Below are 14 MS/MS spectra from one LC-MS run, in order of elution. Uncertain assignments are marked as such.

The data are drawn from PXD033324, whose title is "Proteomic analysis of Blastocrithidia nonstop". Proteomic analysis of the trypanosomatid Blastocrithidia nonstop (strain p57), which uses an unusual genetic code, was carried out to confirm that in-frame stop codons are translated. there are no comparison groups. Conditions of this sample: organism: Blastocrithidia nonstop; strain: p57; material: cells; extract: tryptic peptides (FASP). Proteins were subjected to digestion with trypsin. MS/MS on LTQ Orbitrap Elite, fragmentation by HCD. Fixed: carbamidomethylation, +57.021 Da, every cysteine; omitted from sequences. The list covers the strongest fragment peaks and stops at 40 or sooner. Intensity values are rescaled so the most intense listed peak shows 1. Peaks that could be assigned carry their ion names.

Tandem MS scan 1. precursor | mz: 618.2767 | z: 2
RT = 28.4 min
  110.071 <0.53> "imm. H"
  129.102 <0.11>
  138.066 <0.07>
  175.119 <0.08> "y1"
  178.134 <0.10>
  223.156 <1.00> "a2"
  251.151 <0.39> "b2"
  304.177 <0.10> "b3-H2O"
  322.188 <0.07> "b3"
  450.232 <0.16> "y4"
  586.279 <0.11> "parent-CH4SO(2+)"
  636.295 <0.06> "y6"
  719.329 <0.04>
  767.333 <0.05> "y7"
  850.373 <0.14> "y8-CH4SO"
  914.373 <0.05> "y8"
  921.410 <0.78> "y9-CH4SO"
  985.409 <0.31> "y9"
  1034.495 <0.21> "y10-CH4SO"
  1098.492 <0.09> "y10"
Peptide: HIAM[Oxidation]MADSTSR
Reliability: very likely, 85%
Other possibilities: HIAMM[Oxidation]ADSTSR (long shot, 10%)

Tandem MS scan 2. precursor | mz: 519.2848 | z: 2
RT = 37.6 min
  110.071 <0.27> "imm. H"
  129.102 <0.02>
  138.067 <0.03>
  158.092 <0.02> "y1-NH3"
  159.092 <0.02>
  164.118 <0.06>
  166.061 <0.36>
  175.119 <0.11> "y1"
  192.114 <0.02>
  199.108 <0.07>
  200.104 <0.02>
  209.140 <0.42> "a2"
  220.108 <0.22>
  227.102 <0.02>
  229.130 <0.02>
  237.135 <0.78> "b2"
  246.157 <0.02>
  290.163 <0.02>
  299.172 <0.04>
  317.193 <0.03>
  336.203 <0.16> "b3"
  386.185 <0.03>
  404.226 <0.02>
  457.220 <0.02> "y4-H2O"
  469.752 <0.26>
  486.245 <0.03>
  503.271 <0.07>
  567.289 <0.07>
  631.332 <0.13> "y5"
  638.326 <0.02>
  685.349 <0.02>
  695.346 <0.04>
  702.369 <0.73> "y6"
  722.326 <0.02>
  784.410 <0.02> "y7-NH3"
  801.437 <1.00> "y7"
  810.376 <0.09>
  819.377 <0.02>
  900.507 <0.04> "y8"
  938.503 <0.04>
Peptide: HVVARDGQR
Reliability: very likely, 95%
Other possibilities: nothing close

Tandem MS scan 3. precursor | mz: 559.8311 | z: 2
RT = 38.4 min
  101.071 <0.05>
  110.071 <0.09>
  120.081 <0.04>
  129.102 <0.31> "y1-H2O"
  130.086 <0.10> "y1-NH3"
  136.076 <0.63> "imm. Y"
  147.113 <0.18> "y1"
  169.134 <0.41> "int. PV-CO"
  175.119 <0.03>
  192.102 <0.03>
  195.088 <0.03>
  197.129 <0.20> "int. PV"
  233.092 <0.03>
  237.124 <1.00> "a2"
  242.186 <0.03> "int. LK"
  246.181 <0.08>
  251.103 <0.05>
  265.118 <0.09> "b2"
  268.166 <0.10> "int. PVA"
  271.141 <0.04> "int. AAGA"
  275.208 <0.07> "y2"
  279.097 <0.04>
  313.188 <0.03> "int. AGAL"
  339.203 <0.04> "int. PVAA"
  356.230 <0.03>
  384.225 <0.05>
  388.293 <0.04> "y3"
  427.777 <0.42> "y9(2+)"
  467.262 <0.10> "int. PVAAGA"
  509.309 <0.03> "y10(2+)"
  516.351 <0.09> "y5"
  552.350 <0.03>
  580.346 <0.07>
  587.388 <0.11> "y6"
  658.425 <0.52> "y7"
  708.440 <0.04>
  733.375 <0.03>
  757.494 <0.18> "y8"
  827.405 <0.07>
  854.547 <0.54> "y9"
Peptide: TYPVAAGALKK
Reliability: near certain, 99%
Other possibilities: nothing close

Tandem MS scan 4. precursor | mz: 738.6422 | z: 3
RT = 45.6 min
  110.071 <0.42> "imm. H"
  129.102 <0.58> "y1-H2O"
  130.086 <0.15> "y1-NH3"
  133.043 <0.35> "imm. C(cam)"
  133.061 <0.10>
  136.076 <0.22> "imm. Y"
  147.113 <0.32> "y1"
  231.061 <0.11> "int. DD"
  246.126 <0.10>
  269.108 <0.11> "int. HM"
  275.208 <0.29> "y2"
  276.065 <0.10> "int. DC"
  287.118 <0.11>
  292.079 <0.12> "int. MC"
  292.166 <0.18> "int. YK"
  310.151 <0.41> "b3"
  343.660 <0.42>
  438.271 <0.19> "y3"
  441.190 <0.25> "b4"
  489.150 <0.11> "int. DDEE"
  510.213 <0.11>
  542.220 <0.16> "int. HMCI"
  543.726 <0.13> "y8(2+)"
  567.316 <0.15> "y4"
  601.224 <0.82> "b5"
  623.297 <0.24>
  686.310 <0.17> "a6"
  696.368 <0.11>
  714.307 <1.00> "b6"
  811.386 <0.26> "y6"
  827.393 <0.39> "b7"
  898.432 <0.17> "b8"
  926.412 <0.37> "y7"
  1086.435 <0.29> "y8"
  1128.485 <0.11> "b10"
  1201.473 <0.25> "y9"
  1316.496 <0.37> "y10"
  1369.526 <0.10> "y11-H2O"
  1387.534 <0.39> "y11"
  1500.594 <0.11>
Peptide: TAHMCILADDCDDEEYKK
Reliability: near certain, 99%
Other possibilities: nothing close

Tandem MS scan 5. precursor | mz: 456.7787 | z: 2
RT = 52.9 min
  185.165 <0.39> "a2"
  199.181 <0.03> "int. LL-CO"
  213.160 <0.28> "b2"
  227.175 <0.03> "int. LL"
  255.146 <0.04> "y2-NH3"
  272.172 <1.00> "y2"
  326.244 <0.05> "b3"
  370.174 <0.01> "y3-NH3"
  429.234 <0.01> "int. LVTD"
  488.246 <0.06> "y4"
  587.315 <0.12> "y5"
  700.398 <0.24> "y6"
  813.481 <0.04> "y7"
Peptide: VLLVTDPR
Reliability: near certain, 99%
Other possibilities: nothing close

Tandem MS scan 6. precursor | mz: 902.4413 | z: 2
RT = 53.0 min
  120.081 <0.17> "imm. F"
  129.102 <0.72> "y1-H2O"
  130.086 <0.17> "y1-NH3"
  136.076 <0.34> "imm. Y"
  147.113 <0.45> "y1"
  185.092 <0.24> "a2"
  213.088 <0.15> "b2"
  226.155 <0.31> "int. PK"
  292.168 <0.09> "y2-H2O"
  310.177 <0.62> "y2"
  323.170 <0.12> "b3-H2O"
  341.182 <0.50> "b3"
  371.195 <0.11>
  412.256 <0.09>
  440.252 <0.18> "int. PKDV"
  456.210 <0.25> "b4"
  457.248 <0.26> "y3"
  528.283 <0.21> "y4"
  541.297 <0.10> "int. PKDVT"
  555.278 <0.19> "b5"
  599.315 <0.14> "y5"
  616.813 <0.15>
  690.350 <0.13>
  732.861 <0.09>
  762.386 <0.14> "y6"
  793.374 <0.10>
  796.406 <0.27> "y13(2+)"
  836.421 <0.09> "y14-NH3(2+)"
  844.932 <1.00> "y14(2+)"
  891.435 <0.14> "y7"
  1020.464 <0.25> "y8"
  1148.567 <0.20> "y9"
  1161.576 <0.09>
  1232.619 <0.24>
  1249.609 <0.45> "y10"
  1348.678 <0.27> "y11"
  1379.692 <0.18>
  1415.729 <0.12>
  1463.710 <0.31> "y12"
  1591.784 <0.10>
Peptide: DPKDVTKEEYAAFYK
Reliability: near certain, 99%
Other possibilities: nothing close

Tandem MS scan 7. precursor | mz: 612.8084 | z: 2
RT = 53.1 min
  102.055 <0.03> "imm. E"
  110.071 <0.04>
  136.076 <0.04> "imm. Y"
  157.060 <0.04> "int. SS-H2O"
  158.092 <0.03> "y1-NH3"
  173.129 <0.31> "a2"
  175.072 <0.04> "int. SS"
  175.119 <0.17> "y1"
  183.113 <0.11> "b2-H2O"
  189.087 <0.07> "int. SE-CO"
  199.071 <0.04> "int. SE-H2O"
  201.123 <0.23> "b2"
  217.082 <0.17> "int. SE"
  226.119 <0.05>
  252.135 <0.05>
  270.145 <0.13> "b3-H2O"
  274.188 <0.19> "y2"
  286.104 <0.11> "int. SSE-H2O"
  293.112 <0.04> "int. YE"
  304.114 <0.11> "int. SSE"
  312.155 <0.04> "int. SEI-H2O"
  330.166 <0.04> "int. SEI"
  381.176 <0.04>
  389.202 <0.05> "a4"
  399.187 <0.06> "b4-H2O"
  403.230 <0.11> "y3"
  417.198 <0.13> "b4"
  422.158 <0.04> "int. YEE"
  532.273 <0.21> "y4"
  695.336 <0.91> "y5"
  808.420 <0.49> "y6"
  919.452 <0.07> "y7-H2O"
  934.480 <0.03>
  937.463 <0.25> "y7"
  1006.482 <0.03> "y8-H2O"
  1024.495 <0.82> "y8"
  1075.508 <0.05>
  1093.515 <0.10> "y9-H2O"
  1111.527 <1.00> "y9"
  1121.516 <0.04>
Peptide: ISSEIYEEVR
Reliability: near certain, 99%
Other possibilities: nothing close

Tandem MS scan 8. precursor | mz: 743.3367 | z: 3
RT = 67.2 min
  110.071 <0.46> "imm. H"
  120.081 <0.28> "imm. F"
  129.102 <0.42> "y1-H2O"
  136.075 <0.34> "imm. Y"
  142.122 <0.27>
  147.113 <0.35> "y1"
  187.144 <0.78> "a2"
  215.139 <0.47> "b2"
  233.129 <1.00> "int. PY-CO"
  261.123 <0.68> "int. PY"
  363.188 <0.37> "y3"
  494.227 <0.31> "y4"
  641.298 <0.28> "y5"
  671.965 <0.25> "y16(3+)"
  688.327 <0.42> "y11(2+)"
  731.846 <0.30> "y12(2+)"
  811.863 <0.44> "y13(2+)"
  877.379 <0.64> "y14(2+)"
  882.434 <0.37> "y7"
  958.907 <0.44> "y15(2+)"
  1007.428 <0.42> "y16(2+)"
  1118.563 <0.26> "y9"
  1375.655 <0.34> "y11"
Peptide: ITPYMCSPCHVQLFMSEK
Reliability: near certain, 99%
Other possibilities: nothing close

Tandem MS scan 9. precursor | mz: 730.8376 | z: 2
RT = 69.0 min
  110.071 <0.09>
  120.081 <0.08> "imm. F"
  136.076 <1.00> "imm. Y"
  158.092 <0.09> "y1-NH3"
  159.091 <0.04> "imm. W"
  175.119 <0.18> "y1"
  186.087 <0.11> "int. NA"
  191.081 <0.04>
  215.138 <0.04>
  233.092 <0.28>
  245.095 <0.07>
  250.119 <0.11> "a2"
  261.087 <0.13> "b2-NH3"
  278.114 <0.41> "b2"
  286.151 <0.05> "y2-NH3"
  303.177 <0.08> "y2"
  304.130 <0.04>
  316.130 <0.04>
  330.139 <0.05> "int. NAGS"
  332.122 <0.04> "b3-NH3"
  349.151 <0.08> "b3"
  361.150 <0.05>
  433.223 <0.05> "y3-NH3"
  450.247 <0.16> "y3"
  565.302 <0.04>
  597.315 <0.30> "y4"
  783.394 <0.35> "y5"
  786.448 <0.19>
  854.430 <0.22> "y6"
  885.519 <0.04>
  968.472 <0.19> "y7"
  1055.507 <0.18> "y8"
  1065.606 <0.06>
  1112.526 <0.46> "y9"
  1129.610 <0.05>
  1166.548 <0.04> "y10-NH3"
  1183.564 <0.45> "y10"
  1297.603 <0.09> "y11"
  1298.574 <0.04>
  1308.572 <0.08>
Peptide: YNAGSNAWFFQR
Reliability: near certain, 99%
Other possibilities: nothing close

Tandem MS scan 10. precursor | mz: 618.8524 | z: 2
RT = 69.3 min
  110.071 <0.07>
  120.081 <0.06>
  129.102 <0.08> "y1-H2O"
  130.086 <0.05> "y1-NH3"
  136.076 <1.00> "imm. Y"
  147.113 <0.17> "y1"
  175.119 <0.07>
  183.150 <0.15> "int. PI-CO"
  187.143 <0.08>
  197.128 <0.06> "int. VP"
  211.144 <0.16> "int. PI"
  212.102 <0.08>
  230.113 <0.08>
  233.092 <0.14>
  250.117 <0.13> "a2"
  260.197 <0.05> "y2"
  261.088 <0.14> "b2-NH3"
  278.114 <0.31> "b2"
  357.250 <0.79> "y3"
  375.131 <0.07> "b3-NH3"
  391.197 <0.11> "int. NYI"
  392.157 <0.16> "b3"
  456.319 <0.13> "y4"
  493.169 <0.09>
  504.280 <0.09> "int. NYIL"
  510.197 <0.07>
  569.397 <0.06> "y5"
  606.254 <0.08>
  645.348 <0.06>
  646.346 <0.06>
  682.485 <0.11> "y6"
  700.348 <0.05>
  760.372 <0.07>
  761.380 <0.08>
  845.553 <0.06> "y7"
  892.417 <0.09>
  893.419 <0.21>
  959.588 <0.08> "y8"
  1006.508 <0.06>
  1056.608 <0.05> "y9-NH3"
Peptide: YNNYILVPIK
Reliability: near certain, 99%
Other possibilities: nothing close

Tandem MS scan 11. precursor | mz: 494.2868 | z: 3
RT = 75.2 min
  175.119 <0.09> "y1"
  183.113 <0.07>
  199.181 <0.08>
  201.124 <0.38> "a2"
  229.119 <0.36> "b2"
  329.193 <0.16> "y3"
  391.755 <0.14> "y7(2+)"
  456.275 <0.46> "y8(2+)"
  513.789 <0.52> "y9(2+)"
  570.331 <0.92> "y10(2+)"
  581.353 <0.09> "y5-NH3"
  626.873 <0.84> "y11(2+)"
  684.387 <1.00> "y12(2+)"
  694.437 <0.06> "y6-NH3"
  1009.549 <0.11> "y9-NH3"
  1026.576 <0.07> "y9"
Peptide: LDLIDEAILRPGR
Reliability: long shot, 35%
Other possibilities: IDILDEALLRPGR (long shot, 30%); IDLIDEAILRPGR (long shot, 30%)

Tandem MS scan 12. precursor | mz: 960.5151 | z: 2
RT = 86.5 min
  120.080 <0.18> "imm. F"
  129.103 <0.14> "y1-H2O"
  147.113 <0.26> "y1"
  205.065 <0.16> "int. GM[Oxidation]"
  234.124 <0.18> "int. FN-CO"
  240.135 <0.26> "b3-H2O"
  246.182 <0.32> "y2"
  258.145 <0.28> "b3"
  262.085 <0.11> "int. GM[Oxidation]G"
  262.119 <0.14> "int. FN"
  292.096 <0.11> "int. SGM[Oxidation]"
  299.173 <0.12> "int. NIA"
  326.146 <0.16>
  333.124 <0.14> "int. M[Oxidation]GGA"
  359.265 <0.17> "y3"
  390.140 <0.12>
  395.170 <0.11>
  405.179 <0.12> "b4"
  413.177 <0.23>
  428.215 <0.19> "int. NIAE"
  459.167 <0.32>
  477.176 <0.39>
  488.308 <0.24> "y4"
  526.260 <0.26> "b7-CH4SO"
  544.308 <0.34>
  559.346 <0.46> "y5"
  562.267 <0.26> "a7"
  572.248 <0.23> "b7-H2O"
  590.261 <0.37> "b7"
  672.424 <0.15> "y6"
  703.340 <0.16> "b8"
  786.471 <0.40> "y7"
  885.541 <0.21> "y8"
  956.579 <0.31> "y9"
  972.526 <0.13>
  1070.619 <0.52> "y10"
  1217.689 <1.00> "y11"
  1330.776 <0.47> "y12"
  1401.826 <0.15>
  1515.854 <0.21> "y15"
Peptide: ISGM[Oxidation]GGAIFNAVNIAEIVK
Reliability: near certain, 99%
Other possibilities: nothing close

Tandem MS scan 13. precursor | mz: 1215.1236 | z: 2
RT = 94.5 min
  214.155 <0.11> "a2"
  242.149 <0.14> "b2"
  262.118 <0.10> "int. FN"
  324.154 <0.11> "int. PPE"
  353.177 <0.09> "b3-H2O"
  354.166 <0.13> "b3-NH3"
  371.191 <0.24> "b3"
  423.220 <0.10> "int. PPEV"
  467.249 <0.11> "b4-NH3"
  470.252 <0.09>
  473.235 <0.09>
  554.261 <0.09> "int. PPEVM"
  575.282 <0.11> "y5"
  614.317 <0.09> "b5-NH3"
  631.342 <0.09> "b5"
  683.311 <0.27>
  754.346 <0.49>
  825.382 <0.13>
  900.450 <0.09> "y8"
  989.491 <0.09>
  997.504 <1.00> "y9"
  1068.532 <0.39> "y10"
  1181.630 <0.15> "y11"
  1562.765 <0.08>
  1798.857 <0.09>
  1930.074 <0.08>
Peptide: QLELFNFDQLLAPPEVMEAPK
Reliability: very likely, 90%
Other possibilities: nothing close

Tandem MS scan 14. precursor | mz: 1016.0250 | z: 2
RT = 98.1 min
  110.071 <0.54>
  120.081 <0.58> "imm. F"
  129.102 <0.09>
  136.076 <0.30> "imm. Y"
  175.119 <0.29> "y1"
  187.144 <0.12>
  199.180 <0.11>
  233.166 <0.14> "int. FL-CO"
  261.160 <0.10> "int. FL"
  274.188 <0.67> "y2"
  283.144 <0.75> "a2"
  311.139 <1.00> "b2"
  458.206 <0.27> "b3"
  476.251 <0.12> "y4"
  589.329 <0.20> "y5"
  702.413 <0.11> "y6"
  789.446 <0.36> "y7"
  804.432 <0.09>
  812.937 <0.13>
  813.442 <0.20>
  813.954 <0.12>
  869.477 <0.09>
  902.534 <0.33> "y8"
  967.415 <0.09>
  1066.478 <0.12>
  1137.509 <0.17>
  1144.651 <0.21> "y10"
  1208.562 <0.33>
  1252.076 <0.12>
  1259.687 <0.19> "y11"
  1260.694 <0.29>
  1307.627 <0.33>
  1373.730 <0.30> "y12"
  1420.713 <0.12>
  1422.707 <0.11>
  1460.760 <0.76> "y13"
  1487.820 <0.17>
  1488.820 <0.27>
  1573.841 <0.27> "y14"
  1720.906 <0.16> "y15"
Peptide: FYFLSNDELLSILSDVR
Reliability: near certain, 99%
Other possibilities: nothing close